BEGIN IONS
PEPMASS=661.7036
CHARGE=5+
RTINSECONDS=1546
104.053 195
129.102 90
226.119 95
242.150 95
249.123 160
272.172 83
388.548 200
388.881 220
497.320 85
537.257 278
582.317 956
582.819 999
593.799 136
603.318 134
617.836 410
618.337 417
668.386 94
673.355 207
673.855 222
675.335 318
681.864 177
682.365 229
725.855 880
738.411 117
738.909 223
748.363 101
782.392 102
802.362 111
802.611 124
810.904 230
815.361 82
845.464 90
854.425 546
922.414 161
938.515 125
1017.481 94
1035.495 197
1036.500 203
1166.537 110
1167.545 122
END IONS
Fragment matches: 603.318: y5 | 815.361: y21 3+ | 748.363: b6 | 1035.495: b8 +IC[Propionamide] | 129.102: y1-H2O | 1017.481: b8-H2O | 104.053: immonium M | 1036.500: b8 M+1
Potential peptides:
1) VEDRTFIC[Propionamide]SEKEEDAGPTNHWADPVEMK: 0.40
Neutral mass: 3303.482 Da

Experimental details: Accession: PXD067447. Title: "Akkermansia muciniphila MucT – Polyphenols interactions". The sample is from Akkermansia muciniphila ATCC BAA-835. Proteolysis: trypsin. Instrument: Orbitrap Exploris 480; fragmentation: HCD.